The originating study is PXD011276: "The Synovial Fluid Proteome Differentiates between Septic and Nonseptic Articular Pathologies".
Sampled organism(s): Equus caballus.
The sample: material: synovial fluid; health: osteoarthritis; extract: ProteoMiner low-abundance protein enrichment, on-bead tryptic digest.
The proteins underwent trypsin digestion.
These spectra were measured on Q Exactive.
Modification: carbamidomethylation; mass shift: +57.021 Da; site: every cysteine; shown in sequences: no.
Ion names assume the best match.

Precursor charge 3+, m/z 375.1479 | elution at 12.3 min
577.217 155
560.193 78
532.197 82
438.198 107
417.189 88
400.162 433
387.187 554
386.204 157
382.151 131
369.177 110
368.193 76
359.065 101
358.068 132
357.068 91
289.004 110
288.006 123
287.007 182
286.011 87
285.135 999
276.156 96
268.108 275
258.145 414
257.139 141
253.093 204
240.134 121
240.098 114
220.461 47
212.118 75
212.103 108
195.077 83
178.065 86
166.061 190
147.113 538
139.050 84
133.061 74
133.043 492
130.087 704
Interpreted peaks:
* 147.113 = y1
* 276.156 = y2
* 285.135 = b2
* 400.162 = b3
* 560.193 = b4
* 130.087 = y1-NH3
* 258.145 = y2-H2O
* 386.204 = y3-H2O
* 387.187 = y3-NH3
* 382.151 = b3-H2O
* 257.139 = a2
* 532.197 = a4
* 253.093 = int HD
* 133.043 = imm C(cam)
Plausible peptides:
- FHDCCQEK: very high
PTMs: only the fixed ones | Formula: C45H66N14O16S2 | Precursor error: -0.4 ppm | Bonds covered: 5 of 7 | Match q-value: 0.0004 | Protein match: Vitamin D-binding protein (GC, F6T0P6) | Position in protein: 310-317 | Taxon: Equus caballus | Neutral mass: 1122.422 Da | Residues the ladder does not order: F1-H2, C5-Q6